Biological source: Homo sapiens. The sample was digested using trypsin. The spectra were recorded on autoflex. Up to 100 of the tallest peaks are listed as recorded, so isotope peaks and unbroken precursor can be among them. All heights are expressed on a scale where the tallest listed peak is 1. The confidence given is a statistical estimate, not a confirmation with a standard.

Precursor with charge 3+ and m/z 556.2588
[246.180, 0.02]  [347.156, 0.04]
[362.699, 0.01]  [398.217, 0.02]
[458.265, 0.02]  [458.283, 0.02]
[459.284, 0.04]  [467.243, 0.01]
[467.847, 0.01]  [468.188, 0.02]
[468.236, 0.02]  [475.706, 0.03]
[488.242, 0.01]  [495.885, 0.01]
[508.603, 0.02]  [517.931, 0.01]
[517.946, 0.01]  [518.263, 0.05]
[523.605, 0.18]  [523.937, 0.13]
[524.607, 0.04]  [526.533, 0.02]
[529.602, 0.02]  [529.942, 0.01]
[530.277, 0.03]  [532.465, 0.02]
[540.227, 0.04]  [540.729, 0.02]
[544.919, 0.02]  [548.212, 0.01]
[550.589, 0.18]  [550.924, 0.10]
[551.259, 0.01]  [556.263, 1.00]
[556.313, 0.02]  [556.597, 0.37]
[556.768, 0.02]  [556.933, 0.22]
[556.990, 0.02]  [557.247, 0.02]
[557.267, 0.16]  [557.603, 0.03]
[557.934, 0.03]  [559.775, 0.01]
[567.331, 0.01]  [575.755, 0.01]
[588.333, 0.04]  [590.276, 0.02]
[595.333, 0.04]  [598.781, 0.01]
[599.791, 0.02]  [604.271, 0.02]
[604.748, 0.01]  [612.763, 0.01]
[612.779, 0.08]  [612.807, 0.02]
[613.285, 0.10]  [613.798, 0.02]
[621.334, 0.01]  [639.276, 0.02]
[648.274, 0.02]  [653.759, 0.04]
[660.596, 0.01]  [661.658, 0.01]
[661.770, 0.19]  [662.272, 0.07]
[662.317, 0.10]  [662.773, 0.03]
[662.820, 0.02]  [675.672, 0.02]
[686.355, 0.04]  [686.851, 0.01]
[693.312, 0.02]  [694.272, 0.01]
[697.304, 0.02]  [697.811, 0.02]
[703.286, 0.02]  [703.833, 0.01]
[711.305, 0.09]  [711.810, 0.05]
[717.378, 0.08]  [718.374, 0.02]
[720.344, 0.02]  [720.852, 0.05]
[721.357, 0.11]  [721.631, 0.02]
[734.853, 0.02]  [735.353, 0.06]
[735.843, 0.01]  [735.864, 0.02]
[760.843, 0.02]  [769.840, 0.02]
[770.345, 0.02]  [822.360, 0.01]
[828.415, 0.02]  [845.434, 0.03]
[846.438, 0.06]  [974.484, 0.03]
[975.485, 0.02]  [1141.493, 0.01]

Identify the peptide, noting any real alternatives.
KS[Phospho]FLHEQEENVVK - near certain

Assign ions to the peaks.
246.180 (y_2), 347.156 (b_5++), 362.699 (b_6-H3PO4++), 398.217 (internal FLH), 458.283 (b_4-H3PO4), 459.284 (y_4), 475.706 (b_7++), 523.605 (parent-H3PO4+++), 523.937 (parent-H3PO4+++ isotope), 540.227 (b_8++), 540.729 (b_8++ isotope), 550.589 (parent-NH3+++), 550.924 (parent-NH3+++ isotope), 551.259 (parent-NH3+++ 2nd isotope), 556.263 (parent+++), 556.597 (parent+++ isotope), 556.933 (parent+++ 2nd isotope), 557.267 (parent+++ 3rd isotope), 588.333 (y_5), 595.333 (b_5-H3PO4), 604.748 (b_9++), 612.779 (b_10-H3PO4++), 612.807 (y_10++), 613.285 (b_10-H3PO4++ isotope), 661.770 (b_10++), 662.272 (b_10++ isotope), 662.317 (b_11-H3PO4++), 662.773 (b_10++ 2nd isotope), 662.820 (b_11-H3PO4++ isotope), 686.355 (y_11++), 686.851 (y_11++ isotope), 693.312 (b_5), 711.305 (b_11++), 711.810 (b_11++ isotope), 717.378 (y_6), 720.852 (y_12-H3PO4++), 760.843 (b_12++), 769.840 (y_12++), 770.345 (y_12++ isotope), 822.360 (b_6), 828.415 (y_7-NH3), 845.434 (y_7), 974.484 (y_8), 975.485 (y_8 isotope)

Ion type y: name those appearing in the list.
y2, y4, y5, y6, y7, y8, y10, y11 and y12.

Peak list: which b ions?
b5, b6, b7, b8, b9, b10, b11 and b12.